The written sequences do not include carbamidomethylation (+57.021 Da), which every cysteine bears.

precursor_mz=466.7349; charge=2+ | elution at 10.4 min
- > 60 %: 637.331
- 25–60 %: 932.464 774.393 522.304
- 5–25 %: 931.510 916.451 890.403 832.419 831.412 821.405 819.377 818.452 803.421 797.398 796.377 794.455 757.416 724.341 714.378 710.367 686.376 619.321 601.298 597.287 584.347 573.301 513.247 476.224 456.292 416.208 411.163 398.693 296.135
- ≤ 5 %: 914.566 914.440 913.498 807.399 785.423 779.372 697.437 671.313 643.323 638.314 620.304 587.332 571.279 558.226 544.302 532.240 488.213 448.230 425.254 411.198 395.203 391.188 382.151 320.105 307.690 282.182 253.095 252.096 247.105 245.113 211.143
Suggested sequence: TGHDFISR (prob. 0.99)
Modified residues: none
Theoretical neutral mass: 931.4512 Da
Share of listed intensity explained: 46%
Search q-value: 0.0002
Order not shown by the fragments: S7-R8
Labelled peaks: b3 296.135; b4 411.163; y7++ 416.208; internal HDFI 513.247; y4 522.304; b5 558.226; y5-H2O 619.321; y5-NH3 620.304; y5 637.331; a6 643.323; b6 671.313; y6 774.393; y7 831.412; precursor 932.464

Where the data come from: The sample material stems from Adineta vaga. The sample: material: whole animal soluble protein extract. Proteolysis: trypsin. Instrument = timsTOF Pro.